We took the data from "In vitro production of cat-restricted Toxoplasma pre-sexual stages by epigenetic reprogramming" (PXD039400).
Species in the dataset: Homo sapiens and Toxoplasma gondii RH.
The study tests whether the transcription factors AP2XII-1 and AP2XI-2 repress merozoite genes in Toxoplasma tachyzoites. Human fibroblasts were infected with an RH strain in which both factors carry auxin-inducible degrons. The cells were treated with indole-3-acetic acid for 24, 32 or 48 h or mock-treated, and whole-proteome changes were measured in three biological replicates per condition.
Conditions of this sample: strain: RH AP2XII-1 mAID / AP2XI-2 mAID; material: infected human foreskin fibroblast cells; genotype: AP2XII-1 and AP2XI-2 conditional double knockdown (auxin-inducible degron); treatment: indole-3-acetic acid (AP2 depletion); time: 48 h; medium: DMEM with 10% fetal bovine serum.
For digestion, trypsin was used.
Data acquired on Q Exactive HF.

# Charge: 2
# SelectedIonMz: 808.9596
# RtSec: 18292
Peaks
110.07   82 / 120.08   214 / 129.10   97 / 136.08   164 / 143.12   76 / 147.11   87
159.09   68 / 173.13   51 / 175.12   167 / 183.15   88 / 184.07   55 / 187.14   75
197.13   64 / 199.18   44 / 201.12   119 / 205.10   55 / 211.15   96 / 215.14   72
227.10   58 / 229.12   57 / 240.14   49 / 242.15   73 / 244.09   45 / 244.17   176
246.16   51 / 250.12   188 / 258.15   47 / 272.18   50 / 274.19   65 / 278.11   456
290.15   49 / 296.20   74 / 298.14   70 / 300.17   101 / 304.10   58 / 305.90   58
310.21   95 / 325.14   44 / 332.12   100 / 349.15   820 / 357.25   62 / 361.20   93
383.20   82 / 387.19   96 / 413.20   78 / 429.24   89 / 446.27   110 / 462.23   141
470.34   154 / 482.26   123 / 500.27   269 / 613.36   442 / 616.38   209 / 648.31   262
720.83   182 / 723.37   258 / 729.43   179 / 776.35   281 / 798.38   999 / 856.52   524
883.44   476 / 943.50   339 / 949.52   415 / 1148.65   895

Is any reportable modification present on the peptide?
No, nothing to report.

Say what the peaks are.
  147.11 y1 +K
  244.17 y2 +P
  357.25 y3 +L
  470.34 y4 +L
  856.52 y8
  278.11 b2 +NY
  349.15 b3 +A
  462.23 b4 +I
  648.31 b5 +W
  129.10 y1-H2O
  332.12 b3-NH3
  250.12 a2
  387.19 int. ADTV
  429.24 int. DTVL
  136.08 Y immonium
  159.09 W immonium

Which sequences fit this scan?
NYAIWLADTVLLPK
Confidence: near certain, 99%

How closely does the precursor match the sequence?
Calculation gives m/z 808.9560, hence an error of +4.5 ppm.

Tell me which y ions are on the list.
y1, y2, y3, y4 and y8.